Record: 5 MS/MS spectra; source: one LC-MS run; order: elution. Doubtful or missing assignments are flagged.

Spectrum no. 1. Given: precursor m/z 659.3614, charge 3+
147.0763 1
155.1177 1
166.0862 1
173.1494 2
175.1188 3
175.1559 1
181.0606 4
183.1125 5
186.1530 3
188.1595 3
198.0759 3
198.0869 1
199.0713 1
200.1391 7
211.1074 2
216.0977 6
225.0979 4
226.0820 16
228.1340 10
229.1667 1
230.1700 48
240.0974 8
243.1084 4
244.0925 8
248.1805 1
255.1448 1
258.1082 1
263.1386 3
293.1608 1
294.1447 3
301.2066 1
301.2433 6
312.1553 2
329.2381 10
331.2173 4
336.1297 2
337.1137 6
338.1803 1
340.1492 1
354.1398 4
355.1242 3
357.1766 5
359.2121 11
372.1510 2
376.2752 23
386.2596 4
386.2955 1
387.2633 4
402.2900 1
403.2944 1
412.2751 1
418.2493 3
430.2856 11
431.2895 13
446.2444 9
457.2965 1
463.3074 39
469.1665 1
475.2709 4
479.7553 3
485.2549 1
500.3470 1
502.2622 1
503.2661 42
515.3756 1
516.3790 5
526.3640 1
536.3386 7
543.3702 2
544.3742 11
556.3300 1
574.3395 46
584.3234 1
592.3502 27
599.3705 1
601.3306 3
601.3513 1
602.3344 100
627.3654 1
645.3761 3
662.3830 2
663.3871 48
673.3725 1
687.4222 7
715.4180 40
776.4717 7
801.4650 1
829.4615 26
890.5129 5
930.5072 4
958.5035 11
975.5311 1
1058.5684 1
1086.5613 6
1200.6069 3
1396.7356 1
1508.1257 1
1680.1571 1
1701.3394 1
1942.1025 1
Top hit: (tmt)-ESGVINEQNIAESK(tmt)
Certainty: 75%
Other contenders: (tmt)-ESGVINEQNLAESK(tmt) [20%]
The I/L forms fit the peaks equally well.
Explained peaks, taking the likeliest candidate: [(376.2752, "y(1)"), (463.3074, "y(2)"), (592.3502, "y(3)"), (663.3871, "y(4)"), (776.4717, "y(5)"), (890.5129, "y(6)"), (359.2121, "b(1)"), (446.2444, "b(2)"), (503.2661, "b(3)"), (602.3344, "b(4)"), (715.4180, "b(5)"), (829.4615, "b(6)"), (958.5035, "b(7)"), (1086.5613, "b(8)"), (1200.6069, "b(9)"), (574.3395, "y(3)-H2O"), (645.3761, "y(4)-H2O"), (485.2549, "b(3)-H2O"), (584.3234, "b(4)-H2O"), (331.2173, "a(1)"), (418.2493, "a(2)"), (475.2709, "a(3)"), (687.4222, "a(5)"), (801.4650, "a(6)"), (930.5072, "a(7)"), (1058.5684, "a(8)"), (200.1391, "internal IN-CO"), (216.0977, "internal NE-CO"), (226.0820, "internal NE-H2O"), (228.1340, "internal IN"), (240.0974, "internal EQ-H2O"), (243.1084, "internal QN"), (244.0925, "internal NE"), (258.1082, "internal EQ"), (354.1398, "internal NEQ-H2O"), (357.1766, "internal INE"), (372.1510, "internal NEQ"), (230.1700, "intact tag")]

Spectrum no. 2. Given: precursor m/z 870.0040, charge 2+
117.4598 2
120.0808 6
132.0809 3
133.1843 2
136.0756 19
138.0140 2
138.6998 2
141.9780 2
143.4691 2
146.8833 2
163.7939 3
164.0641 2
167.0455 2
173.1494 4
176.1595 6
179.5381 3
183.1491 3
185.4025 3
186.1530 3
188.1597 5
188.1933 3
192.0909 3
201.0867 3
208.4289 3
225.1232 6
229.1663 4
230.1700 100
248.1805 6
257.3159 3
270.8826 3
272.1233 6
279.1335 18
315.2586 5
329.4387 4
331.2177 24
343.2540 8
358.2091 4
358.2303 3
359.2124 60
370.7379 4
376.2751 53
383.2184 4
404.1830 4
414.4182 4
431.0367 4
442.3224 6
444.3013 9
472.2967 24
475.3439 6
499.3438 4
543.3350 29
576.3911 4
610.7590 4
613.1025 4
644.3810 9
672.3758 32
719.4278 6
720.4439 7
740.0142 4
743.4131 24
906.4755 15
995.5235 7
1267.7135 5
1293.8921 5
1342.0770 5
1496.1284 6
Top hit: (tmt)-EIAEAYLGSSIK(tmt)
Certainty: 99%
Explained peaks: [(376.2751, "y(1)"), (576.3911, "y(3)"), (720.4439, "y(5)"), (1267.7135, "y(10)"), (359.2124, "b(1)"), (472.2967, "b(2)"), (543.3350, "b(3)"), (672.3758, "b(4)"), (743.4131, "b(5)"), (906.4755, "b(6)"), (331.2177, "a(1)"), (444.3013, "a(2)"), (644.3810, "a(4)"), (201.0867, "internal AE"), (272.1233, "internal AEA"), (136.0756, "imm Y"), (230.1700, "intact tag")]

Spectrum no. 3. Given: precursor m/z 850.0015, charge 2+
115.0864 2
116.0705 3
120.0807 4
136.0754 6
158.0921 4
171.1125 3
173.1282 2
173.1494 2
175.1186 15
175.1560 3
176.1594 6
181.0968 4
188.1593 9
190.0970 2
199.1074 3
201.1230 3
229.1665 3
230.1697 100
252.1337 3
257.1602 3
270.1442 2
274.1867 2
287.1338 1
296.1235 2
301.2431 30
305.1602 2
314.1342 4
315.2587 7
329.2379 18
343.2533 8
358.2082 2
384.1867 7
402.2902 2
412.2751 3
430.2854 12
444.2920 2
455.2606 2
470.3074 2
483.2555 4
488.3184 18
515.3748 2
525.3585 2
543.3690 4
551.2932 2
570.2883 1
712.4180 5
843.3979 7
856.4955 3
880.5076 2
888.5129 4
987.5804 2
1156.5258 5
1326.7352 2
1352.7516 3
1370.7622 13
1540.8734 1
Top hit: (tmt)-VPTANVSVVDLTVR
Certainty: 85%
Explained peaks: [(175.1186, "y(1)"), (274.1867, "y(2)"), (488.3184, "y(4)"), (888.5129, "y(8)"), (987.5804, "y(9)"), (1370.7622, "y(13)"), (329.2379, "b(1)"), (712.4180, "b(5)"), (158.0921, "y(1)-NH3"), (257.1602, "y(2)-NH3"), (358.2082, "y(3)-NH3"), (470.3074, "y(4)-H2O"), (1352.7516, "y(13)-H2O"), (880.5076, "b(7)-H2O"), (301.2431, "a(1)"), (252.1337, "internal PTA-H2O"), (270.1442, "internal PTA"), (287.1338, "internal TAN"), (384.1867, "internal PTAN"), (483.2555, "internal PTANV"), (570.2883, "internal PTANVS"), (230.1697, "intact tag")]

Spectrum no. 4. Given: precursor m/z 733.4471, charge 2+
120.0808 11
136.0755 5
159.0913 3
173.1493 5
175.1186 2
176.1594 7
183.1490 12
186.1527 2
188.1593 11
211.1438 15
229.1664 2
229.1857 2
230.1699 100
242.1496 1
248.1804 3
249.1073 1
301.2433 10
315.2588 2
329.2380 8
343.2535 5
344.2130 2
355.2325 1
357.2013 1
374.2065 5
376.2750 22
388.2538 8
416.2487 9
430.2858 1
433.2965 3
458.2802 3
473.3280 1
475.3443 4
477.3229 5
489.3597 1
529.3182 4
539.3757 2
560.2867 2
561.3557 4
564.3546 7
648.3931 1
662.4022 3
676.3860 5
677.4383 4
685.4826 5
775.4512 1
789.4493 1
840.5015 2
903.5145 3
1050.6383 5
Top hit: (tmt)-WPLYLSTK(tmt)
Certainty: 90%
Explained peaks: [(376.2750, "y(1)"), (477.3229, "y(2)"), (564.3546, "y(3)"), (677.4383, "y(4)"), (840.5015, "y(5)"), (1050.6383, "y(7)"), (416.2487, "b(1)"), (789.4493, "b(4)"), (388.2538, "a(1)"), (374.2065, "internal PLY"), (136.0755, "imm Y"), (159.0913, "imm W"), (230.1699, "intact tag")]

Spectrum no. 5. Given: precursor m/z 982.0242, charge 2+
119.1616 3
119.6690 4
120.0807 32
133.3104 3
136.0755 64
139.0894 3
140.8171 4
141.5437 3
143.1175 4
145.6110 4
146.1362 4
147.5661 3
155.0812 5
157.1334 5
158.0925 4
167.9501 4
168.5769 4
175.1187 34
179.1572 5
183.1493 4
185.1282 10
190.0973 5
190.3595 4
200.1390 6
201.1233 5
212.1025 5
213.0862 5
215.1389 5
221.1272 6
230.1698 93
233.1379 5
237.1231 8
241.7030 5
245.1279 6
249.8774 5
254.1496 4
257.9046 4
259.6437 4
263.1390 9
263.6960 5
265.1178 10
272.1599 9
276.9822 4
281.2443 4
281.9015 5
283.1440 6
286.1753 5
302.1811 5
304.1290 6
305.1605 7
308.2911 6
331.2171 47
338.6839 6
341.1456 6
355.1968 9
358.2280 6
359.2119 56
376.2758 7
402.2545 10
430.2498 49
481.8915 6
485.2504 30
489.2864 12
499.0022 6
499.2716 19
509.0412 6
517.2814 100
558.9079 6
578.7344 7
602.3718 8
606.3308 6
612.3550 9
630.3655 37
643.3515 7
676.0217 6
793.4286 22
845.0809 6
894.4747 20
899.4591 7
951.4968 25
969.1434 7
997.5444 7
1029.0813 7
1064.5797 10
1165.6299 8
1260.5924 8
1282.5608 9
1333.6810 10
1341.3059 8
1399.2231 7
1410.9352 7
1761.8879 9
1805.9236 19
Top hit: (tmt)-EASIYTGITIAEYFR
Certainty: 99%
Explained peaks: [(175.1187, "y(1)"), (485.2504, "y(3)"), (899.4591, "y(7)"), (1333.6810, "y(11)"), (359.2119, "b(1)"), (430.2498, "b(2)"), (517.2814, "b(3)"), (630.3655, "b(4)"), (793.4286, "b(5)"), (894.4747, "b(6)"), (951.4968, "b(7)"), (1064.5797, "b(8)"), (1165.6299, "b(9)"), (158.0925, "y(1)-NH3"), (305.1605, "y(2)-NH3"), (499.2716, "b(3)-H2O"), (612.3550, "b(4)-H2O"), (331.2171, "a(1)"), (402.2545, "a(2)"), (489.2864, "a(3)"), (602.3718, "a(4)"), (157.1334, "internal IA-CO"), (185.1282, "internal IA"), (201.1233, "internal SI"), (215.1389, "internal IT"), (237.1231, "internal YT-CO"), (254.1496, "internal ASI-H2O"), (265.1178, "internal YT"), (272.1599, "internal ASI"), (286.1753, "internal TIA"), (120.0807, "imm F"), (136.0755, "imm Y"), (230.1698, "intact tag")]

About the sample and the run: The digestion used trypsin. Acquisition details: instrument Q Exactive, fragmentation HCD.